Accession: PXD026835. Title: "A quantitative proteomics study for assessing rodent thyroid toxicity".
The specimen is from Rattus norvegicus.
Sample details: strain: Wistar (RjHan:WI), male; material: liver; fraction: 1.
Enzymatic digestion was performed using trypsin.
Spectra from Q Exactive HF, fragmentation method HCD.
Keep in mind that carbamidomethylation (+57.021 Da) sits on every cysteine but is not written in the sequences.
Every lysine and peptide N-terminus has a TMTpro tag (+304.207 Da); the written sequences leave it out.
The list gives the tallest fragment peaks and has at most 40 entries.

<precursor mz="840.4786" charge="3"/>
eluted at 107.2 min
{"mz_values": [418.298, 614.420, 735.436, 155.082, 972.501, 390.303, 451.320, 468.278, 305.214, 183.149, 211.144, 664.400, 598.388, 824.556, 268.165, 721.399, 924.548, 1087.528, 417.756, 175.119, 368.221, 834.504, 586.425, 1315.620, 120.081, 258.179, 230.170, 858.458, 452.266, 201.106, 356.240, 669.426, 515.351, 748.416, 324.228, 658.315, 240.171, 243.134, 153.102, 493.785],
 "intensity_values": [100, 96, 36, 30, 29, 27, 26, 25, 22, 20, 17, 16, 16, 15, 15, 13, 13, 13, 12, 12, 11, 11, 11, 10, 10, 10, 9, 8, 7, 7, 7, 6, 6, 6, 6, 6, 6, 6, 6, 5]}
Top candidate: IPVPILPGLPMN[Deamidated]NHGNYIVR
Match confidence: 95%
Modified residues: deamidation on N12
Elemental formula: C110[13C]7H188N28[15N]2O29S
Precursor mass error: +3.4 ppm
Neutral mass: 2518.414 Da
Order not shown by the fragments: P4-I5, L6-L9, P10-M11, G15-V19
Annotation: 175.119 y1 +R | 721.399 y6 | 858.458 y7 +H | 972.501 y8 +N | 1087.528 y9 +N[Deamidated] | 1315.620 y11 +PM | 658.315 y11(2+) | 418.298 b1 +I | 515.351 b2 +P | 614.420 b3 +V | 824.556 b5 +PI | 390.303 a1 | 586.425 a3 | 155.082 internal PG | 183.149 internal PI-CO | 211.144 internal PI | 268.165 internal LPG | 324.228 internal PIL | 305.214 intact tag